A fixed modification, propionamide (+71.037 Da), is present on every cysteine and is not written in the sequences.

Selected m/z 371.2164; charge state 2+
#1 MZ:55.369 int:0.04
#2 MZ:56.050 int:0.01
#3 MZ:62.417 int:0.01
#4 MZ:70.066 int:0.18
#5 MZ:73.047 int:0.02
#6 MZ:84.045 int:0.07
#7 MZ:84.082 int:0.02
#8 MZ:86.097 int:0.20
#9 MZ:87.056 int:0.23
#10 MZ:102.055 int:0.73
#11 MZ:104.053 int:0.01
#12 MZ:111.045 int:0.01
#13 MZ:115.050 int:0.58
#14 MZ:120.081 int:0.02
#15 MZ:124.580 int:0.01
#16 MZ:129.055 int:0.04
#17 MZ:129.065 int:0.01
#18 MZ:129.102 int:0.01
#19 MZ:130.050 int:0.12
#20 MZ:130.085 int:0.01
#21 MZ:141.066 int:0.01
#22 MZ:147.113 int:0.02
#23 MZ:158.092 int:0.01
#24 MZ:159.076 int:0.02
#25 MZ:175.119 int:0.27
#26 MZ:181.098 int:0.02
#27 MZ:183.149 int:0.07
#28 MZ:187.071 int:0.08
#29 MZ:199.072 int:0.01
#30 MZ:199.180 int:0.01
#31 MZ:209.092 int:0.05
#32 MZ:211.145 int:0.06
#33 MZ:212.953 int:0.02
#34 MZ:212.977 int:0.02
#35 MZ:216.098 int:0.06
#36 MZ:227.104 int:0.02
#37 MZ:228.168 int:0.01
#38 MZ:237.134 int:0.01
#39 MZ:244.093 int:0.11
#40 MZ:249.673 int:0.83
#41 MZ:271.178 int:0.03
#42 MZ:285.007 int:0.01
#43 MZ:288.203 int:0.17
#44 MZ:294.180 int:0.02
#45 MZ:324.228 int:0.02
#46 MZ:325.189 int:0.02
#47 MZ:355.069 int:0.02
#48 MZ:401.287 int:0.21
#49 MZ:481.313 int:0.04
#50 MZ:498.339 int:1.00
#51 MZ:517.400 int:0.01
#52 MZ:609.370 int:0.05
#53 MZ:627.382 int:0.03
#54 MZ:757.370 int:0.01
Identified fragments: 70.066 imm P; 84.045 imm E-H2O; 86.097 imm L/I; 87.056 a2; 102.055 imm E; 115.050 b2; 158.092 y1-NH3; 159.076 internal-GE-CO; 175.119 y1; 183.149 internal-PL-CO; 187.071 internal-GE; 209.092 internal-EP-H2O; 211.145 internal-PL; 216.098 a3; 227.104 internal-EP; 244.093 b3; 249.673 y4^2+; 271.178 y2-NH3; 288.203 y2; 324.228 internal-PLL; 401.287 y3; 481.313 y4-NH3; 498.339 y4; 609.370 y5-H2O; 627.382 y5
Ranking:
1. GGEPLLR: 65%
2. GGEPLIR: 30%

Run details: organism=Bos taurus. Recorded for this sample: strain: German Holstein; material: kidney cortex and medulla; medium: total mixed ration, 15% crude protein. Protein cleavage by trypsin. Spectra were acquired on Q Exactive HF.